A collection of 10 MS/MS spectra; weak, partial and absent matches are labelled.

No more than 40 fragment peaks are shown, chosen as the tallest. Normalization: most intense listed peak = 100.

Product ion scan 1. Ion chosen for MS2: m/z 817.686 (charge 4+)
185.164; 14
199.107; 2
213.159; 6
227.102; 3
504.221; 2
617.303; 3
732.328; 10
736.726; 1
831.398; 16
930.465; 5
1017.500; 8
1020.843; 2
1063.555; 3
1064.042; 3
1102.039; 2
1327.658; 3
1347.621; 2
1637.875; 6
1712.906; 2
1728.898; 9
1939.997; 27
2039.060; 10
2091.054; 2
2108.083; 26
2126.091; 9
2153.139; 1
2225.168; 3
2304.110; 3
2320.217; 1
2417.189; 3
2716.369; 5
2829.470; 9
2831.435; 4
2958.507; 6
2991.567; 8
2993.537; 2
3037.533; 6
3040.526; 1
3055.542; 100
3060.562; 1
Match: unassigned

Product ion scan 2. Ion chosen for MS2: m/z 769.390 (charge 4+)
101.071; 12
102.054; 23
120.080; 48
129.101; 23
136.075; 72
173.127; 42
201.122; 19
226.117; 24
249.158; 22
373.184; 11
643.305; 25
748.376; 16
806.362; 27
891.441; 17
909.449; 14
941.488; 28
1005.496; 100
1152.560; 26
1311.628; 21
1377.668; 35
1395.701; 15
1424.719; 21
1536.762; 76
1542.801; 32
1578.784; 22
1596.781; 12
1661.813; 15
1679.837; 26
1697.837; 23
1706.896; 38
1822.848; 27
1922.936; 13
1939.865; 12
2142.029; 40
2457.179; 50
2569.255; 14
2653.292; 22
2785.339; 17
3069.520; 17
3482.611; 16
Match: GTLKGHNGW(+31.99)VTQIATTPQFPDM(+15.99)ILSASR, long shot
Fragment assignments:
- 1005.496: y9
- 1152.560: y10
- 1377.668: y12
- 1311.628: b12
- 1424.719: b13
- 748.376: b14²⁺
- 1596.781: b15
- 1697.837: b16
- 1922.936: b18
- 941.488: y9-CH4SO
- 2785.339: y25-H2O
- 1578.784: b15-H2O
- 1679.837: b16-H2O
- 373.184: int PQF
- 101.071: immonium Q
- 120.080: immonium F

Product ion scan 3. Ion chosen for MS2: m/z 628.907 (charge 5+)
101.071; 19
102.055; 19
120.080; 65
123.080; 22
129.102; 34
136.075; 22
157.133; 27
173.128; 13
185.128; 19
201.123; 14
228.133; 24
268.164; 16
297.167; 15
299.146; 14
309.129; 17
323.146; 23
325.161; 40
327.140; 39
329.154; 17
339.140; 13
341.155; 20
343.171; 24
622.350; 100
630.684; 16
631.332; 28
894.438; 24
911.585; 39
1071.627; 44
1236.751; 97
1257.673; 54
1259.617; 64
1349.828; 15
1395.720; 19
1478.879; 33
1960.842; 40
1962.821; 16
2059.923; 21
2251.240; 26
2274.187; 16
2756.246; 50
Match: unassigned

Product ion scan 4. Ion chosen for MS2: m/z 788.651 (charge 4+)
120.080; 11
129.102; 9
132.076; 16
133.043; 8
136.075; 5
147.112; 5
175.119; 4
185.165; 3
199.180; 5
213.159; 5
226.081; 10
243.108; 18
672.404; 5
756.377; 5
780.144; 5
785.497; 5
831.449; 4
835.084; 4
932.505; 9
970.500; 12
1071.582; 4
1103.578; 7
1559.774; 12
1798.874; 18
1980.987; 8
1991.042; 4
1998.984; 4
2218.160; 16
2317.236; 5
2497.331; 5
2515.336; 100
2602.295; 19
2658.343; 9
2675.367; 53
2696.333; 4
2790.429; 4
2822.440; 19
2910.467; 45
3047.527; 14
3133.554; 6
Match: NQSFC(+57.02)PTVNLDKLW(+31.99)TLVSEQTRVNAAK, long shot
Fragment assignments:
- 147.112: y1
- 1103.578: y10
- 1991.042: y17
- 2218.160: y19
- 2317.236: y20
- 2515.336: y22
- 2675.367: y23
- 2822.440: y24
- 970.500: y25³⁺
- 243.108: b2
- 129.102: y1-H2O
- 2497.331: y22-H2O
- 2658.343: y23-NH3
- 226.081: b2-NH3
- 185.165: int LV-CO
- 213.159: int LV
- 120.080: immonium F
- 133.043: immonium C(cam)

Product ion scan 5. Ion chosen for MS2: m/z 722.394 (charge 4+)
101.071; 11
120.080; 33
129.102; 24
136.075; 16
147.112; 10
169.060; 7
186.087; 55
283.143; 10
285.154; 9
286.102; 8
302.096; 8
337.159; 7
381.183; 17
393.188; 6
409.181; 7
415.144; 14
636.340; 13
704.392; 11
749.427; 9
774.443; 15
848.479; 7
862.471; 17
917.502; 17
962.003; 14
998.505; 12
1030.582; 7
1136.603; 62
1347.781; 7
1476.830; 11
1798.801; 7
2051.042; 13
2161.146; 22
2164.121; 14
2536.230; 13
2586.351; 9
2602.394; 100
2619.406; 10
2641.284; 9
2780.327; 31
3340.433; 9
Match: no confident match

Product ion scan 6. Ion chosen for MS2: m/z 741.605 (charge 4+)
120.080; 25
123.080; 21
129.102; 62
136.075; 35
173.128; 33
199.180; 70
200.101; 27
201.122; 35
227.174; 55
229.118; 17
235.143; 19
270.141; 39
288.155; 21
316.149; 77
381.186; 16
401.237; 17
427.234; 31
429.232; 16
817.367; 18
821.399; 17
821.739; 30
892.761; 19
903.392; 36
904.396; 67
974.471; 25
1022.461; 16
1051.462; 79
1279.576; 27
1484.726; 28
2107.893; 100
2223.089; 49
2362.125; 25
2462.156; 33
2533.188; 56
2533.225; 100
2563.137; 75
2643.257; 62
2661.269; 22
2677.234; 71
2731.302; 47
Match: no reliable match

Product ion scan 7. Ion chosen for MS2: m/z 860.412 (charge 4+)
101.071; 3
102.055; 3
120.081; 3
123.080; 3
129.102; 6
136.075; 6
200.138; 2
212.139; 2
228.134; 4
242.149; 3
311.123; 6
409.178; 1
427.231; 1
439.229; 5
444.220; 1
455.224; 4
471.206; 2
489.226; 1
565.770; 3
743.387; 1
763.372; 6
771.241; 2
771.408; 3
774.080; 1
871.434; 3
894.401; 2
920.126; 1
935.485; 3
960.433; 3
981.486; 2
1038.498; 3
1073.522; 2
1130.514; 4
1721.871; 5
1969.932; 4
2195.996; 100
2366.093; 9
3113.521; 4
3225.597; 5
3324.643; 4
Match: unassigned

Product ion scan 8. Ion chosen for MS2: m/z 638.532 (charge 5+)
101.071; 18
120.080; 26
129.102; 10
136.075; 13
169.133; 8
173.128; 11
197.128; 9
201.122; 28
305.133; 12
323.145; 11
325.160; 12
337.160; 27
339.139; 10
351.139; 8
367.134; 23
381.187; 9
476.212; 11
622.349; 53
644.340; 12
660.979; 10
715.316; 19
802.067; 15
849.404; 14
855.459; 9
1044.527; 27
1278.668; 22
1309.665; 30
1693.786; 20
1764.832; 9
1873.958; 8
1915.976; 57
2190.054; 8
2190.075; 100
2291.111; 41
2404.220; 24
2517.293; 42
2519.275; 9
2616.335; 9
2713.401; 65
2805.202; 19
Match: no reliable match

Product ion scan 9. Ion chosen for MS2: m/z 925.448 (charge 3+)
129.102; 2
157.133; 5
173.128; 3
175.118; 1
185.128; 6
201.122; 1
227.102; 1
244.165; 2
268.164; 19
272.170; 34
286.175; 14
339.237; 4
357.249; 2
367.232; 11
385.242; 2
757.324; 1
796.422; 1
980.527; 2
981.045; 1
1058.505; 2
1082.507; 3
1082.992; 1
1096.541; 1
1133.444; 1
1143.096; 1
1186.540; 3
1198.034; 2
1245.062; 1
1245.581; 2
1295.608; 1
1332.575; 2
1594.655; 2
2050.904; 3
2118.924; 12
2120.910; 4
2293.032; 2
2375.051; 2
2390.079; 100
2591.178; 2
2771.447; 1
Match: not identified

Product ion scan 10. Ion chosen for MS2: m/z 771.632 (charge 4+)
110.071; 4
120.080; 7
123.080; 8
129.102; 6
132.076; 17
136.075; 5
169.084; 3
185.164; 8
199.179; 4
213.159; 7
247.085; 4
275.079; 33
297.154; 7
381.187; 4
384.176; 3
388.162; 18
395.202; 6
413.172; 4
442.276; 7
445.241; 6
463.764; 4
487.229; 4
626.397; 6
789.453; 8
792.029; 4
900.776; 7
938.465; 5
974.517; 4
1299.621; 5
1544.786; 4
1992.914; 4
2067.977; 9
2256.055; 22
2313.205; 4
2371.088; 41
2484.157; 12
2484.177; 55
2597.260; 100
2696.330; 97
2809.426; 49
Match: NC(+57.02)IVLIDSTPYRQW(+31.99)YESHYALPLGR, long shot
Fragment assignments:
- 442.276: y4
- 626.397: y6
- 789.453: y7
- 463.764: y8²⁺
- 2067.977: y16
- 2256.055: y18
- 2371.088: y19
- 2484.177: y20
- 2597.260: y21
- 2696.330: y22
- 2809.426: y23
- 275.079: b2
- 388.162: b3
- 487.229: b4
- 247.085: a2
- 185.164: int IV-CO
- 213.159: int IV
- 445.241: int YALP
- 110.071: immonium H
- 136.075: immonium Y

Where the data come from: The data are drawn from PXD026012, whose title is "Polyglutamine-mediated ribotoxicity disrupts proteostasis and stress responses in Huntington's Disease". The study's record names Homo sapiens and Mus musculus. enzyme=trypsin. Fragments with a clear isotope pattern were recalculated as singly charged ions.